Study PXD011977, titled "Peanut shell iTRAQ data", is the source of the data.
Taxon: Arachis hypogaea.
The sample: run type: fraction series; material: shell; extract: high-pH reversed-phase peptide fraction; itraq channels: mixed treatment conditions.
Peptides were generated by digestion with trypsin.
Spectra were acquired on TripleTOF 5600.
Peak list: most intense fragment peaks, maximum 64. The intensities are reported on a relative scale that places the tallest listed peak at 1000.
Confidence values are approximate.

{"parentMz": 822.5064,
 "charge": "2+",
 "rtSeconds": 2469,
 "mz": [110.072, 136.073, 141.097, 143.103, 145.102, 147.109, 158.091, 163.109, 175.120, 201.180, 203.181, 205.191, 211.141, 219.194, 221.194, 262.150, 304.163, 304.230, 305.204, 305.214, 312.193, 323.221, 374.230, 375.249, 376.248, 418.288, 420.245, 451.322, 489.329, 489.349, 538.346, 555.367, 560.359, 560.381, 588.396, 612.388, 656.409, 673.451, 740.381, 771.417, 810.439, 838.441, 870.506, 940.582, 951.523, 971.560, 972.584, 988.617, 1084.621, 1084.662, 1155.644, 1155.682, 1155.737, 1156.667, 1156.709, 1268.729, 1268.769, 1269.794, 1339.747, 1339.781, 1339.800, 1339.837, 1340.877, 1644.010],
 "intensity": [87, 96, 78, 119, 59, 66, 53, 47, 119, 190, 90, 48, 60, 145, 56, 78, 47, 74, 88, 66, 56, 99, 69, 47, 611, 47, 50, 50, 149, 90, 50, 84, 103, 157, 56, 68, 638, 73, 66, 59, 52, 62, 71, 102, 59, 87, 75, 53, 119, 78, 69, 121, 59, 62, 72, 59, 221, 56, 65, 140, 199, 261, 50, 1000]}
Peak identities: y1 +R (175.12); y5 (555.37); y6 +T (656.41); y8 +VD (870.51); y9 +T (971.56); y10 +L (1084.62); y11 +A (1155.68); y12 +I (1268.77); b1 +[iTRAQ8plex]-A (376.25); b2 +I (489.33); b3 +A (560.38); b4 +L (673.45); b7 +TVD (988.62); y1-NH3 (158.09); y5-NH3 (538.35); precursor (1644.01); int. TPL (312.19); cleaved tag (305.21)
Proposed sequence: [iTRAQ8plex]-AIALTVDTPLLGR
Confidence in the match: high, 99%
Theoretical neutral mass: 1642.9925 Da | Precursor mass error: +3.5 ppm | Bond coverage: 8 of 12 | Observed mass: 1642.998 Da | Residues the ladder does not order: V6-D7, P9-G12